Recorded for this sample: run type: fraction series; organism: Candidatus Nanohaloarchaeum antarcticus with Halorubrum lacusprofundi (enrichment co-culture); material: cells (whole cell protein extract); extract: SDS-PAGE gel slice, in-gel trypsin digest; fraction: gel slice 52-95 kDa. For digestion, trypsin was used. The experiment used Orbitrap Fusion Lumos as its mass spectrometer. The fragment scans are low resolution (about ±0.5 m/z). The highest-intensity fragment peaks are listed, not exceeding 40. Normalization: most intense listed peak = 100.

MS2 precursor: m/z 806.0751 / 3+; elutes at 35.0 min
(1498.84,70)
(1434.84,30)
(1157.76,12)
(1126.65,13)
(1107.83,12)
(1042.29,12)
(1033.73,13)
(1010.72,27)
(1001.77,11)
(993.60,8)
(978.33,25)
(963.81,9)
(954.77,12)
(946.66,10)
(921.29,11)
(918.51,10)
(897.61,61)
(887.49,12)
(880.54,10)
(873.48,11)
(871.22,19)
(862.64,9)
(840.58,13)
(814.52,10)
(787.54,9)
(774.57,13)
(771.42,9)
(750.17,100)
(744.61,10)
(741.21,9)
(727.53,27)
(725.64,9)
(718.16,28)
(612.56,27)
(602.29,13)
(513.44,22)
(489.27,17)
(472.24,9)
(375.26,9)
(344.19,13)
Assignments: 513.44: y4; 612.56: y5; 727.53: y6; 741.21: y13-H2O++; 750.17: y13++; 840.58: y7; 871.22: y15++; 880.54: y8-NH3; 897.61: y8; 918.51: b8; 978.33: y17++; 993.60: y9-NH3; 1010.72: y9; 1042.29: y18++; 1107.83: y19++; 1157.76: y10; 1498.84: y13
Ranked matches:
* TTMQDVEIPDEM(+15.99)IGIDVPLKR (confidence 99%)
Mods: oxidation on M12; Chemical formula: C103H174N26O36S2; Calculated monoisotopic mass: 2415.2025 Da; Mass error: +0.4 ppm; Precursor neutral mass: 2415.203 Da